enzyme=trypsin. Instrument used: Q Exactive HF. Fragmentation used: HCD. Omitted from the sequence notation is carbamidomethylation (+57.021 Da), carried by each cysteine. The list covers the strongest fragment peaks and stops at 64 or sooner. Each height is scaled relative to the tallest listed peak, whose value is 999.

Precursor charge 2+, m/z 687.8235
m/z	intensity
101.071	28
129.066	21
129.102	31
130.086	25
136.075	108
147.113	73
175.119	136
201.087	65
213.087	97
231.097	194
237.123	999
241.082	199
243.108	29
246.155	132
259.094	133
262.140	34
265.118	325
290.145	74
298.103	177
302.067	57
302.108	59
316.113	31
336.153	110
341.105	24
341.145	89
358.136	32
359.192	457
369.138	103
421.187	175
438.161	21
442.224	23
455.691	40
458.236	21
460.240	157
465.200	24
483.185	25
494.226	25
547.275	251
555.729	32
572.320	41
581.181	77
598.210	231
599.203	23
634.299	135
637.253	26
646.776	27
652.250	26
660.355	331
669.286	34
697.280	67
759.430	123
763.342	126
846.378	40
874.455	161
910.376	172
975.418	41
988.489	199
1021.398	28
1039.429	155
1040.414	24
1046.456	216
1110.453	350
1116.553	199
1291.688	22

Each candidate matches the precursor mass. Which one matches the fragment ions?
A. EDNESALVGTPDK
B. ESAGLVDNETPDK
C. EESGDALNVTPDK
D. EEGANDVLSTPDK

D.

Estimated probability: 99%
Peak annotations:
* 101.07 = internal-GA-CO
* 129.07 = internal-GA
* 129.10 = y1-H2O+
* 130.09 = y1-NH3+
* 147.11 = y1+
* 213.09 = internal-PD
* 231.10 = a2+
* 241.08 = b2-H2O+
* 243.11 = internal-GAN
* 259.09 = b2+
* 262.14 = y2+
* 298.10 = b3-H2O+
* 316.11 = b3+
* 358.14 = internal-GAND
* 359.19 = y3+
* 369.14 = b4-H2O+
* 460.24 = y4+
* 483.19 = b5-H2O+
* 547.28 = y5+
* 598.21 = b6-H2O+
* 660.36 = y6+
* 697.28 = b7-H2O+
* 759.43 = y7+
* 874.46 = y8+
* 988.49 = y9+
* 1116.55 = y11+
Likely also present: TYAEM[Oxidation]ENVMDR, charge 2, m/z 687.79; its peaks: y1+ 175.12, b2+ 265.12, y2+ 290.15, b3+ 336.15, y3+ 421.19, b4+ 465.20, y5+ 634.30, y6+ 763.34, y7+ 910.38, y9+ 1110.45